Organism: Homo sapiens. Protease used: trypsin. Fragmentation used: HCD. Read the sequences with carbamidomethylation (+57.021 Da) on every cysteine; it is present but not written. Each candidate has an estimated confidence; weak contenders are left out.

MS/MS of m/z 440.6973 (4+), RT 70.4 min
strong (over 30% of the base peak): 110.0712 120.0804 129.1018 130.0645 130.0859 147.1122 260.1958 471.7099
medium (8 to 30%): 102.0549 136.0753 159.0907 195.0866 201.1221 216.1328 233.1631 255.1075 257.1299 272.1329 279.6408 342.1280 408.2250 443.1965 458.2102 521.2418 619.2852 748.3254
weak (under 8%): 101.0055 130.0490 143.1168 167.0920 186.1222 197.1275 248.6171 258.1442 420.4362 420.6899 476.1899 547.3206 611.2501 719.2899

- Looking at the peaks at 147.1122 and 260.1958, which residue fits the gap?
  A residue mass of 113.0841, that of leucine or isoleucine (L/I), matches the observed gap of 113.0836.

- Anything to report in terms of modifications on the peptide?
  Yes (oxidation on M4).

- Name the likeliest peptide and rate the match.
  {"DRWM(ox)NVGHEDDELK": 0.99}

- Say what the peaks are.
  129.1018 y1-H2O, 147.1122 y1, 130.0859 y1-NH3, 260.1958 y2, 471.7099 y8 2+, 110.0712 immonium H, 619.2852 y5, 102.0549 immonium E, 255.1075 b2-NH3, 159.0907 immonium W, 272.1329 b2, 443.1965 y7 2+, 521.2418 y9 2+, 195.0866 internal GH, 748.3254 y6, 458.2102 b3, 719.2899 b5, 167.0920 internal GH-CO

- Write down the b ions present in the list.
  b2, b3 and b5.

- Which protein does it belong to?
  Serine/threonine-protein kinase MARK2 (MARK2, Q7KZI7), residues 301 to 314.